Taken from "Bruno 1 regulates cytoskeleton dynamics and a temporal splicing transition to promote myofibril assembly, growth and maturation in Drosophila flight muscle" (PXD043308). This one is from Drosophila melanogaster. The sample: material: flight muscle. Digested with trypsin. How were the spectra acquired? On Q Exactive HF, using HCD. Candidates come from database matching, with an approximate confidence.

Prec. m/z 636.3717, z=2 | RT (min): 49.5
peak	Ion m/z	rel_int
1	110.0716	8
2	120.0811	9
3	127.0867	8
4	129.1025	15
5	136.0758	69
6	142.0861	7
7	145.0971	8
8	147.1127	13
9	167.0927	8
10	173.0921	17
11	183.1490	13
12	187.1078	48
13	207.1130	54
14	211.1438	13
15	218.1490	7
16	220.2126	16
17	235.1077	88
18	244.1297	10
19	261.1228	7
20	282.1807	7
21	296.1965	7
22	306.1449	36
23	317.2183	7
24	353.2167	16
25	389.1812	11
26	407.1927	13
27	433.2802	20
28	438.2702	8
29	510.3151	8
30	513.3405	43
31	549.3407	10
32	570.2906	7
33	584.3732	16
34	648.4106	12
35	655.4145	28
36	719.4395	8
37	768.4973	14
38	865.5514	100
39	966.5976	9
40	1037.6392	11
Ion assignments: 865.5514: y9; 235.1077: b2; 136.0758: imm Y; 207.1130: a2; 513.3405: y5; 306.1449: b3; 655.4145: y7; 433.2802: y9++; 173.0921: int(AT); 353.2167: int(PLAA); 584.3732: y6; 129.1025: y1-H2O; 768.4973: y8; 147.1127: y1; 407.1927: b4; 211.1438: int(PL); 183.1490: int(PL-CO); 389.1812: b4-H2O; 1037.6392: y11; 549.3407: int(PLAAPV); 244.1297: int(AAT); 966.5976: y10; 145.0971: int(AT-CO); 510.3151: y11-H2O++; 218.1490: y2; 282.1807: int(PLA); 296.1965: int(PVV); 317.2183: y3
Candidates, best first:
- YAATPLAAPVVAK 0.99
Chemical formula: C60H98N14O16
Calculated mass: 1270.7285 Da
Error: +0.3 ppm
Share of listed intensity explained: 82%
Bond coverage: 10 of 12
Residues whose order the peaks leave open: Y1-A2, P9-V10